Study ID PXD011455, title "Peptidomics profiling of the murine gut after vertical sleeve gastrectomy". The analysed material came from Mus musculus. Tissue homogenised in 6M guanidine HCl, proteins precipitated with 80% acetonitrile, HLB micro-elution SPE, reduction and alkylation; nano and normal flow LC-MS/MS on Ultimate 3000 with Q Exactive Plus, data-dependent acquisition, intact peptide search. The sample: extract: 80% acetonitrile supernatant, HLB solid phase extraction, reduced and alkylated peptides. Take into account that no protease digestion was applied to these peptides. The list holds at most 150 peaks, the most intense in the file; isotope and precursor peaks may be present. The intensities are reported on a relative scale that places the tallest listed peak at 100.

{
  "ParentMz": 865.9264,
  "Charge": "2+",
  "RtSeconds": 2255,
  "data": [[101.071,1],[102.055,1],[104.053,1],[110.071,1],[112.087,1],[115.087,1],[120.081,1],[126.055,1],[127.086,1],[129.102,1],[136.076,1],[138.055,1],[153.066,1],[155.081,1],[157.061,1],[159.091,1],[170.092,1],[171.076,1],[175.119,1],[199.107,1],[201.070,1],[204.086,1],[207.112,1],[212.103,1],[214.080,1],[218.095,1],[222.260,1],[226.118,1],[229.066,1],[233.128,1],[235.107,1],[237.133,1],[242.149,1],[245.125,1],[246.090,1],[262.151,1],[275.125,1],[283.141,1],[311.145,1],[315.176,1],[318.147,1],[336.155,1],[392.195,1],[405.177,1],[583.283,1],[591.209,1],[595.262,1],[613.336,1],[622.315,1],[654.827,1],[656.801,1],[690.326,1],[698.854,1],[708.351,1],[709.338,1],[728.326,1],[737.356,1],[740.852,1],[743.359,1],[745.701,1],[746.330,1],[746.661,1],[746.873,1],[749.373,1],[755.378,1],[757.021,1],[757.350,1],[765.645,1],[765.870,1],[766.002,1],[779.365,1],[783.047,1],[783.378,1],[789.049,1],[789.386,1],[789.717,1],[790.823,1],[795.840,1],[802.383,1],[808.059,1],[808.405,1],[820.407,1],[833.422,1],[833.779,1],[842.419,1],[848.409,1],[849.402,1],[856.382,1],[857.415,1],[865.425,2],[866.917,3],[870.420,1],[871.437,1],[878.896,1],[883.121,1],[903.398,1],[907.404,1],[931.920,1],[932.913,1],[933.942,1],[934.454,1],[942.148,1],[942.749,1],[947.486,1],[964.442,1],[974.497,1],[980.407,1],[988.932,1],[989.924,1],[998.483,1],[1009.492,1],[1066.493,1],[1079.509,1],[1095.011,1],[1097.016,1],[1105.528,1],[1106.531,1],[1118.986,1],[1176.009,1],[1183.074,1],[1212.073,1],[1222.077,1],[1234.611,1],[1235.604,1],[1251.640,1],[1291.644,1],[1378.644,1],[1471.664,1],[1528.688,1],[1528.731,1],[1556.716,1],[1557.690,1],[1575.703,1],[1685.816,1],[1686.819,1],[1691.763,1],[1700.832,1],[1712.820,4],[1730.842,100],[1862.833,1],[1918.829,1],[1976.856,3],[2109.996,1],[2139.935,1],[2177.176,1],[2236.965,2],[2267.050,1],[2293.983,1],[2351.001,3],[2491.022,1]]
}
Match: SFTSGPGARISSSSFSR
Probability correct: 0.60
Measured neutral mass: 1729.838 Da
Peaks accounted for:
1730.842 precursor
175.119 y1
1234.611 y12-17
207.112 a2
1291.644 y13-17
857.415 precursor-17(2+)
235.107 b2
120.081 imm(F)
757.350 y7
1556.716 b16
1235.604 y12-17 isotope
112.087 imm(R-17)
1251.640 y12
1378.644 y14-17
1009.492 y9-17
974.497 b10
870.420 y8
654.827 y13(2+)
336.155 b3
245.125 y2-17
318.147 b3-18
1528.731 a16
262.151 y2
583.283 y5
392.195 y3-17
405.177 b4-18